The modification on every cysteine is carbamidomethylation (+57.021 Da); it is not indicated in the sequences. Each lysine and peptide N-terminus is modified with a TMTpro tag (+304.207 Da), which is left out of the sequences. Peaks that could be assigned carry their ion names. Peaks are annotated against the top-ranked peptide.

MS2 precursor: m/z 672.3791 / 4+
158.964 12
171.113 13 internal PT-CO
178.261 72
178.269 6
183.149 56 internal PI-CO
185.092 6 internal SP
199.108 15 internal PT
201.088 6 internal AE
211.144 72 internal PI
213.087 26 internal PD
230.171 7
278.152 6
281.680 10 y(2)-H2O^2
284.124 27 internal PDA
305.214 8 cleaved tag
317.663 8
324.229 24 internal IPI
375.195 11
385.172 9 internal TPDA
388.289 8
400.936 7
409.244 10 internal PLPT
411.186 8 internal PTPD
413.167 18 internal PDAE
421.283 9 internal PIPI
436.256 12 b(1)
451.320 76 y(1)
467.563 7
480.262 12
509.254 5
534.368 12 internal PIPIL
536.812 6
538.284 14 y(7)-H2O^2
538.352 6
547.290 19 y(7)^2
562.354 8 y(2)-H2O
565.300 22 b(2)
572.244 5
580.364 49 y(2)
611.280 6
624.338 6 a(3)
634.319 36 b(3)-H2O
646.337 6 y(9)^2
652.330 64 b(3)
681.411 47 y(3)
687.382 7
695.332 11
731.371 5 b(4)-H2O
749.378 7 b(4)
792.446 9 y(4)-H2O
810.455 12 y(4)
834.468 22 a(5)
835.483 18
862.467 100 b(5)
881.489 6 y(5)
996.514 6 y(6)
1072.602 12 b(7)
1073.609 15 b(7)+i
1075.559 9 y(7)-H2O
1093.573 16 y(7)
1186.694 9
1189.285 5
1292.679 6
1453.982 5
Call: MESPIPILPLPTPDAETEK (almost certain, 99%)
Modifications: only the fixed ones
Theoretical neutral mass: 2685.4796 Da
Share of listed intensity explained: 79%
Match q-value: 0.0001
Observed mass: 2685.487 Da
Order taken from the database: P6-I7, L8-L10, P11-T12

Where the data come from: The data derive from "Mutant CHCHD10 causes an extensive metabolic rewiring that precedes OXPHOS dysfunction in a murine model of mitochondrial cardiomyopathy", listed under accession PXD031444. Taxonomy: Mus musculus. Conditions of this sample: material: heart. The protease used was trypsin. The measurements used Orbitrap Fusion Lumos as the mass spectrometer and HCD for fragmentation.